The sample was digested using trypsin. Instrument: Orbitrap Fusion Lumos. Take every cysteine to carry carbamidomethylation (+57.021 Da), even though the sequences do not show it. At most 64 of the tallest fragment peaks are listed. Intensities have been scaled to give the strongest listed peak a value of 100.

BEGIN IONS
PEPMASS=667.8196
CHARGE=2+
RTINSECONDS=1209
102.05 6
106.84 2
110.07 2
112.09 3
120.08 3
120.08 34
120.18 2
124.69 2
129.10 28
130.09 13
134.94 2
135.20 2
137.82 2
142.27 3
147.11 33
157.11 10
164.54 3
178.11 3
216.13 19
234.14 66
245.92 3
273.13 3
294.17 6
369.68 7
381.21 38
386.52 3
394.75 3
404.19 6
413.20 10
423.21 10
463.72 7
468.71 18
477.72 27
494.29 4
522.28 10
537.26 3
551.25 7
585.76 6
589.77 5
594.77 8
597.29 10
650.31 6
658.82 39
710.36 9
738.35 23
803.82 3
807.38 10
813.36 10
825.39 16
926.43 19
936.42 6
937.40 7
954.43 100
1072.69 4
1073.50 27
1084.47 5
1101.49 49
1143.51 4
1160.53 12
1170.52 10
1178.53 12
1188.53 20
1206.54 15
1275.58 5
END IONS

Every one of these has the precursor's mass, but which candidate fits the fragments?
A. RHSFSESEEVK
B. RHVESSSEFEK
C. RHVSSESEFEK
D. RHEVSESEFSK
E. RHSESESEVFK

D, peptide RHEVSESEFSK. The number of matched b and y ions is 10 for A, 8 for B, 6 for C, 20 for D and 13 for E.

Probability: 0.99
Fragment assignments: 147.11: y1+, 234.14: y2+, 381.21: y3+, 597.29: y5+, 813.36: y7+, 1178.53: y10+, 589.77: y10++, 294.17: b2+, 423.21: b3+, 522.28: b4+, 738.35: b6+, 369.68: b6++, 825.39: b7+, 413.20: b7++, 954.43: b8+, 477.72: b8++, 1101.49: b9+, 551.25: b9++, 1188.53: b10+, 594.77: b10++, 129.10: y1-H2O+, 130.09: y1-NH3+, 216.13: y2-H2O+, 1160.53: y10-H2O+, 807.38: b7-H2O+, 404.19: b7-H2O++, 936.42: b8-H2O+, 937.40: b8-NH3+, 468.71: b8-H2O++, 1084.47: b9-NH3+, 1170.52: b10-H2O+, 585.76: b10-H2O++, 494.29: a4+, 710.36: a6+, 926.43: a8+, 1073.50: a9+, 658.82: prec-H2O++, 102.05: Imm-E, 110.07: Imm-H, 112.09: Imm-R-NH3, 120.08: Imm-F